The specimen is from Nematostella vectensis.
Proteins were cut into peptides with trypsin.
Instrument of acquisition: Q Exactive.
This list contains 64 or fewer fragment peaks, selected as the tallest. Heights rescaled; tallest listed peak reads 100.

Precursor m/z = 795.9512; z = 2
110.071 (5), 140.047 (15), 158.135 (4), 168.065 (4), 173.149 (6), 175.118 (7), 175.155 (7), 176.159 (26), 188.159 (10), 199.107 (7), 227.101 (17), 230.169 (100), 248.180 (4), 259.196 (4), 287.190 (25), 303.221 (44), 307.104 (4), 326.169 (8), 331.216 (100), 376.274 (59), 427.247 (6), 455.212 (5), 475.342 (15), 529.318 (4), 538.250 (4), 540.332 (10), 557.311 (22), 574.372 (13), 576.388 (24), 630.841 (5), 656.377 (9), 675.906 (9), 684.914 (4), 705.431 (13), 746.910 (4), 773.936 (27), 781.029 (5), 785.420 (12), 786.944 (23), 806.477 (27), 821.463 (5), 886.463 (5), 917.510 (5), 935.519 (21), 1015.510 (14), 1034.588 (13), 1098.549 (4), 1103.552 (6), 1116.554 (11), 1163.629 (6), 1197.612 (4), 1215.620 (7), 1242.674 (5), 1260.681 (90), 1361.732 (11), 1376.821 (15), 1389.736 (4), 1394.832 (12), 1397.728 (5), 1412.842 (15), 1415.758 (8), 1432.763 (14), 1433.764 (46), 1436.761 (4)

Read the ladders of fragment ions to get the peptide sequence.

The precursor at m/z 795.9512 with charge 2+ has a neutral mass of 1589.888 Da.

Take water plus a proton (19.018) as the start and read the y series from the C-terminus:
y1 376.274: +357.256 = K(+229.16)
y2 475.342: +99.068 = V
y3 576.388: +101.046 = T
y4 705.431: +129.043 = E
y5 806.477: +101.046 = T
y6 935.519: +129.042 = E
y7 1034.588: +99.069 = V
y8 1163.629: +129.041 = E
y9 1260.681: +97.052 = P
From the final y ion to the whole peptide (MH+): 330.21 = T with the terminal +229.16

Here is the b series, read from the N-terminus and starting from a proton (1.007):
b1 331.216: +330.209 = T with the terminal +229.16
b3 557.311: +226.095 = a gap that fits E + P (order open)
b4 656.377: +99.066 = V
b5 785.420: +129.043 = E
b6 886.463: +101.043 = T
b7 1015.510: +129.047 = E
b8 1116.554: +101.044 = T
b9 1215.620: +99.066 = V
Interval from the last b ion to the full peptide (MH+ less H2O): 357.26 = K(+229.16)

For the matched peptide, [TMT6plex]-TPEVETETVK[TMT6plex], the calculated mass is 1589.892 Da.

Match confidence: very strong
Fragment assignments:
199.107	internal PE-CO
227.101	internal PE
230.169	tag ion
303.221	a1
326.169	internal PEV
331.216	b1
376.274	y1
455.212	internal PEVE
475.342	y2
529.318	a3
557.311	b3
576.388	y3
630.841	y9^2
656.377	b4
705.431	y4
785.420	b5
786.944	p-H2O^2
806.477	y5
886.463	b6
917.510	y6-H2O
935.519	y6
1015.510	b7
1034.588	y7
1098.549	b8-H2O
1116.554	b8
1163.629	y8
1197.612	b9-H2O
1215.620	b9
1242.674	y9-H2O
1260.681	y9